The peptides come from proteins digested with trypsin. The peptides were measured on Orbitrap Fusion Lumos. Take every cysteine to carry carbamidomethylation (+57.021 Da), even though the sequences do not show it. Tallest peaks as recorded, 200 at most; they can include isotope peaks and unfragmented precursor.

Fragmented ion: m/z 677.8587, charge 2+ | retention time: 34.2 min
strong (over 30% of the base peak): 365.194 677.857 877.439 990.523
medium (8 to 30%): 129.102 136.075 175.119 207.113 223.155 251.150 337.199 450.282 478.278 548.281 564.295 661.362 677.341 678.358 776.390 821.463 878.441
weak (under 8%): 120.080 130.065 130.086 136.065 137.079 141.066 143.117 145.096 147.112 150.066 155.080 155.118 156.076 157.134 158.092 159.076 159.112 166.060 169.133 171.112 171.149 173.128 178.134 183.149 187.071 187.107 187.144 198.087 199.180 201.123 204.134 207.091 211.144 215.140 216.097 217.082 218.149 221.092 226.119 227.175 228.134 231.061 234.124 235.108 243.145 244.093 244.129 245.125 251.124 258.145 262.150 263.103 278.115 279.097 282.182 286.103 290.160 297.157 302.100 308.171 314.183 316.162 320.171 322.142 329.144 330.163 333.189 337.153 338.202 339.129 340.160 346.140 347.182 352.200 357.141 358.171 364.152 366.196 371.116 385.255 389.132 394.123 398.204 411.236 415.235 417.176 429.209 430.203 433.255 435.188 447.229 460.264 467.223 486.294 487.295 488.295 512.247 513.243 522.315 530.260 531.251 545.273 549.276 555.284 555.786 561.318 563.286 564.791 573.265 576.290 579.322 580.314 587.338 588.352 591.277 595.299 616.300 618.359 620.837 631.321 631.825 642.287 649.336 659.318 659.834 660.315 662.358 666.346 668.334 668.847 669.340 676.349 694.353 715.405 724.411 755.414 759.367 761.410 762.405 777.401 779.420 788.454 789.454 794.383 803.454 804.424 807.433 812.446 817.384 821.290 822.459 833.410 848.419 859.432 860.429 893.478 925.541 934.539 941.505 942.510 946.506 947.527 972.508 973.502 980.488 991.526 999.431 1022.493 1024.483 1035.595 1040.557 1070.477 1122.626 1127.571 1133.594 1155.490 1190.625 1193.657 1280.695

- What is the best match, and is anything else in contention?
  GGLHITDITNASR, 99%

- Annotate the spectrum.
  y1	175.119
y2	262.150
y3	333.189
y4	447.229
y5	548.281
y6	661.362
y7	776.390
y8	877.439
y9	990.523
y10	1127.571
y10++	564.295
y11++	620.837
b3	228.134
b4	365.194
b5	478.278
b6	579.322
b7	694.353
b8	807.433
y1-NH3	158.092
y2-NH3	245.125
y3-NH3	316.162
y4-NH3	430.203
y5-NH3	531.251
y7-NH3	759.367
y8-H2O	859.432
y9-H2O	972.508
y10-H2O++	555.284
b4-H2O	347.182
b5-H2O	460.264
b6-H2O	561.318
a4	337.199
a5	450.282
precursor-H2O++	668.847
precursor++	677.857
int(AS-H2O)	141.066
int(GL-CO)	143.117
int(AS)	159.076
int(GL)	171.112
int(IT-CO)	187.144
int(TN-H2O)	198.087
int(IT)	215.140
int(TN)	216.097
int(TD)	217.082
int(LH-CO)	223.155
int(LH)	251.150
int(GLH)	308.171
int(HIT)	352.200
int(HITD)	467.223
a4 isotope	338.202
b4 isotope	366.196
y10-H2O++ isotope	555.786
y10++ isotope	564.791
precursor++ isotope	678.358
y8-H2O isotope	860.429
y8 isotope	878.441
y9-H2O isotope	973.502
y9 isotope	991.526

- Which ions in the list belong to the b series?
  b3, b4, b5, b6, b7 and b8.

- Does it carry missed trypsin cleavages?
  Zero missed sites.